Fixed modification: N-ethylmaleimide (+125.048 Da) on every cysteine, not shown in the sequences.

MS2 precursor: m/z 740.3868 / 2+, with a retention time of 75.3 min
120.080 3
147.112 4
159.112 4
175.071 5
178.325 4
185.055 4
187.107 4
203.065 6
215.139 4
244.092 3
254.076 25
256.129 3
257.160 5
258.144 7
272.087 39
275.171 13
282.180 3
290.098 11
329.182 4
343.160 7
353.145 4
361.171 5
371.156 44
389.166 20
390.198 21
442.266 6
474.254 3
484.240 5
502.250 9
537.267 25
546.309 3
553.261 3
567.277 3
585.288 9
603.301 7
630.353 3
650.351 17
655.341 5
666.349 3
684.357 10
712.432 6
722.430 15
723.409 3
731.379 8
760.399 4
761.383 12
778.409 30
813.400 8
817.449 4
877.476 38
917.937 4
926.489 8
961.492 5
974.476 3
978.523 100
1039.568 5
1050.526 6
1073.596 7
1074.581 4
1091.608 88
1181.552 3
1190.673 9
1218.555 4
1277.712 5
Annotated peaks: 147.11 (y1+ +K), 275.17 (y2+ +Q), 390.20 (y3+ +D), 537.27 (y4+ +F), 650.35 (y5+ +I), 778.41 (y6+ +Q), 877.48 (y7+ +V), 978.52 (y8+ +T), 1091.61 (y9+ +L), 546.31 (y9++), 1190.67 (y10+ +V), 1277.71 (y11+ +S), 203.07 (b2+ +DS), 290.10 (b3+ +S), 389.17 (b4+ +V), 502.25 (b5+ +L), 603.30 (b6+ +T), 257.16 (y2-H2O+), 258.14 (y2-NH3+), 760.40 (y6-H2O+), 761.38 (y6-NH3+), 961.49 (y8-NH3+), 1073.60 (y9-H2O+), 1074.58 (y9-NH3+), 630.35 (y11-H2O++), 185.06 (b2-H2O+), 272.09 (b3-H2O+), 371.16 (b4-H2O+), 484.24 (b5-H2O+), 585.29 (b6-H2O+), 684.36 (b7-H2O+), 813.40 (b8-NH3+), 926.49 (b9-NH3+), 175.07 (a2+), 361.17 (a4+), 474.25 (a5+), 731.38 (parent-H2O++), 159.11 (int SV-CO), 187.11 (int SV), 215.14 (int LT), 244.09 (int DQ), 329.18 (int TVQ), 442.27 (int LTVQ), 120.08 (imm(F))
Best candidate: DSSVLTVQIFDQK (prob. 99%)
Modifications: none
Precursor mass error: -1.8 ppm
Intensity explained: 85%
Cleavages seen: 11 of 12
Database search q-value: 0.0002

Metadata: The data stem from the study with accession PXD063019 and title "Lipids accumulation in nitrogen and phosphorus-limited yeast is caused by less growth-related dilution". The study covers Yarrowia lipolytica and Rhodotorula toruloides. Experimental condition: strain: IFO0880; material: cells; method: label-free data-dependent acquisition, Orbitrap Fusion Lumos. Peptides were produced with trypsin as the protease. Fragmentation was done with HCD.